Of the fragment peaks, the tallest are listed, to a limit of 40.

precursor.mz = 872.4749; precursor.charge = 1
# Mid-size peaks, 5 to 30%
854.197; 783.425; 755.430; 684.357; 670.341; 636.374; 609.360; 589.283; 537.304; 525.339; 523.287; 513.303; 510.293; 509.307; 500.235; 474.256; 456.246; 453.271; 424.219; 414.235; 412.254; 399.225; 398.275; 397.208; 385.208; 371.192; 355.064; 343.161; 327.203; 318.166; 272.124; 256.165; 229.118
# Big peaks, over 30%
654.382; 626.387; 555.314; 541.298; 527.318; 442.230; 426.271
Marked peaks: 256.17 -> int GVV, 272.12 -> int DGV, 318.17 -> y3, 371.19 -> int DGVV, 385.21 -> int IDGV, 399.23 -> b4, 456.25 -> b5, 474.26 -> y5, 527.32 -> a6, 537.30 -> b6-H2O, 555.31 -> b6, 589.28 -> y6, 626.39 -> a7, 636.37 -> b7-H2O, 654.38 -> b7, 684.36 -> y7-H2O, 755.43 -> a8, 783.43 -> b8
Rank 1: GLIDGVVEA, probability 98%
Modified residues: none | Molecular formula: C38H65N9O14 | Share of listed intensity explained: 50% | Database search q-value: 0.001 | Organism: Homo sapiens | Order not shown by the fragments: G1-I3

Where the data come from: Sample: Homo sapiens. The sample: strain: A375; material: melanoma cells; genotype: wild type; extract: MHC class I immunopeptides (mild acid elution); method: Orbitrap Astral, data dependent acquisition. Which protease was used? None; the peptides were measured undigested. Fragmentation technique: HCD.